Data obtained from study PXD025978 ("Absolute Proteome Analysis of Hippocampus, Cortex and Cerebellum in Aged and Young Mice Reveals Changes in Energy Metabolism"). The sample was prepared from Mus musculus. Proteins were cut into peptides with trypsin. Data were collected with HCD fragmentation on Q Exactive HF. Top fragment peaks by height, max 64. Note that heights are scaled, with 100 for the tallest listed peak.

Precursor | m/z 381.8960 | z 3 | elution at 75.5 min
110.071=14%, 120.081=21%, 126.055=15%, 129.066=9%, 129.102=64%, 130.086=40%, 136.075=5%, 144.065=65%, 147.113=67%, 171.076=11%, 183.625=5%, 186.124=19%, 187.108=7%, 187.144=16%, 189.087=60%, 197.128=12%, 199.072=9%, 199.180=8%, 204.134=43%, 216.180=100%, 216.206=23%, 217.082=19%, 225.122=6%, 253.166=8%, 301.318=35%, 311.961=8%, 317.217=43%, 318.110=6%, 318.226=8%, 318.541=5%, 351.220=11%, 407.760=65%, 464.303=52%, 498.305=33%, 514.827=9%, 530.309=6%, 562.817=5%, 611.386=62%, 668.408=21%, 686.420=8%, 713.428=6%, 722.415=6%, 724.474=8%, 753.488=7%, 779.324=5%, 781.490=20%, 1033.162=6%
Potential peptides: {"DTLLRIDLGK": 0.99}
Modified residues: none
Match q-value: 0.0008
Source protein: Vacuolar protein sorting-associated protein 18 homolog (Vps18, Q8R307)
Location: 74-83
Species: Mus musculus
Observed mass: 1142.666 Da
Fragment matches: 129.102 = y1-H2O | 130.086 = y1-NH3 | 147.113 = y1 | 186.124 = y2-H2O | 187.108 = y2-NH3 | 189.087 = a2 | 199.072 = b2-H2O | 204.134 = y2 | 217.082 = b2 | 317.217 = y3 | 351.220 = y6++ | 407.760 = y7++ | 464.303 = y8++ | 498.305 = internal-LRID | 514.827 = y9++